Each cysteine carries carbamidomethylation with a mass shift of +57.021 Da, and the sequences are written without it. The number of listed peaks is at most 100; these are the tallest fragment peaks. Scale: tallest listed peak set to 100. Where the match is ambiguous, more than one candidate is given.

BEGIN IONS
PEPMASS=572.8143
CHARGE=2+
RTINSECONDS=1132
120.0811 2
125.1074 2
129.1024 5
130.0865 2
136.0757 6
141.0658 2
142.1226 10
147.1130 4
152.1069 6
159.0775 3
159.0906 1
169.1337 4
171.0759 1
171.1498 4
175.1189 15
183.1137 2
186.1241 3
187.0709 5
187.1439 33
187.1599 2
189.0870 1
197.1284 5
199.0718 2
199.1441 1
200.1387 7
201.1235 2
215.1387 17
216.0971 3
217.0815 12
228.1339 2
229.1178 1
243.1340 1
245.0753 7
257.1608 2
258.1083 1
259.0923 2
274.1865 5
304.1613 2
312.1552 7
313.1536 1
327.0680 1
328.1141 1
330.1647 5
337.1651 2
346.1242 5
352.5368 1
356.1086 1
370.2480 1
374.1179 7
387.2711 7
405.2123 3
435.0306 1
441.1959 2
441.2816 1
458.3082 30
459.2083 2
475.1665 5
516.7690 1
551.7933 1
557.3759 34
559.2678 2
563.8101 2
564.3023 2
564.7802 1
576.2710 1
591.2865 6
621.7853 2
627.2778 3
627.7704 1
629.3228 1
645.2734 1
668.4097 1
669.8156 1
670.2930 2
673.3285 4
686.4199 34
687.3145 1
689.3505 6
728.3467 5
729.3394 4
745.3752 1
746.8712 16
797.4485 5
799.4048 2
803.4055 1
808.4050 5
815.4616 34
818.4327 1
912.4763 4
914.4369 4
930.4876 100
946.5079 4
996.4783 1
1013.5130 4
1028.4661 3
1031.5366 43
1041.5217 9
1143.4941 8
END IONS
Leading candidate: LTDEQ[Deamidated]VALVR (prob. 99%)
Elemental formula: C49H85N13O18
Organism: Homo sapiens
Neutral mass: 1143.614 Da
Stretches of unproven order: none
Peak assignments: y1 175.1189; y2 274.1865; y3 387.2711; y4 458.3082; y5 557.3759; y6 686.4199; y7 815.4616; y8 930.4876; y9 1031.5366; b2 215.1387; b3 330.1647; b4 459.2083; b6 687.3145; y2-NH3 257.1608; y3-NH3 370.2480; y4-NH3 441.2816; y7-H2O 797.4485; y8-H2O 912.4763; b2-H2O 197.1284; b3-H2O 312.1552; b4-H2O 441.1959; b6-NH3 670.2930; a2 187.1439; parent-H2O 2+ 563.8101; parent-NH3 2+ 564.3023; internal TD-CO 189.0870; internal TD-H2O 199.0718; internal Q[Deamidated]V-CO 201.1235; internal TD 217.0815; internal Q[Deamidated]V 229.1178; internal DE 245.0753; internal EQ[Deamidated] 259.0923; internal TDE-H2O 328.1141; internal TDE 346.1242; internal DEQ[Deamidated]-H2O 356.1086; internal DEQ[Deamidated] 374.1179; internal TDEQ[Deamidated] 475.1665

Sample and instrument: Origin (species): Homo sapiens. Recorded for this sample: run type: fraction series; strain: HEK293; material: cells; fraction: 07. The protein sample was treated with trypsin for digestion. Fragmentation used: HCD.